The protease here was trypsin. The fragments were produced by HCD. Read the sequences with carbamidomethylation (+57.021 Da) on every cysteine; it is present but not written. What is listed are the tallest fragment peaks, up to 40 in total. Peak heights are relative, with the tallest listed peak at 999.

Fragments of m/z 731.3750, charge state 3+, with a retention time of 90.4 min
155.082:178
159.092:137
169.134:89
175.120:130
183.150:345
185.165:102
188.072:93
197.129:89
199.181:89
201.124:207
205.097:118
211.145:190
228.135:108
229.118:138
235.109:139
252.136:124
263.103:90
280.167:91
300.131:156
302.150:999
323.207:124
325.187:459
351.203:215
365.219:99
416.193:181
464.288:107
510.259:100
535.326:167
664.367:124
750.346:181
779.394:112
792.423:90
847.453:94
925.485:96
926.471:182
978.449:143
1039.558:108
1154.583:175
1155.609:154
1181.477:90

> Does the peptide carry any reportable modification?
Nope.

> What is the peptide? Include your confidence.
GPPVLAEDFLDINGQPINPW, confident, 99%

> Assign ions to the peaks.
205.097 = y1, 302.150 = y2, 416.193 = y3, 155.082 = b2, 252.136 = b3, 351.203 = b4, 464.288 = b5, 535.326 = b6, 664.367 = b7, 779.394 = b8, 926.471 = b9, 1039.558 = b10, 1154.583 = b11, 323.207 = a4, 169.134 = internal PV-CO, 183.150 = internal PI-CO, 197.129 = internal PV, 201.124 = internal LD-CO, 211.145 = internal PI, 228.135 = internal IN, 229.118 = internal LD, 235.109 = internal DF-CO, 263.103 = internal DF, 300.131 = internal NGQ, 325.187 = internal PIN, 159.092 = imm W

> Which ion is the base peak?
The peak at m/z 302.150 belongs to y2, i.e. the last 2 residues (PW), charge 1+.

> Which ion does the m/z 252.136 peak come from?
m/z 252.136 is identified as b3, representing the first 3 residues (GPP), charge 1+.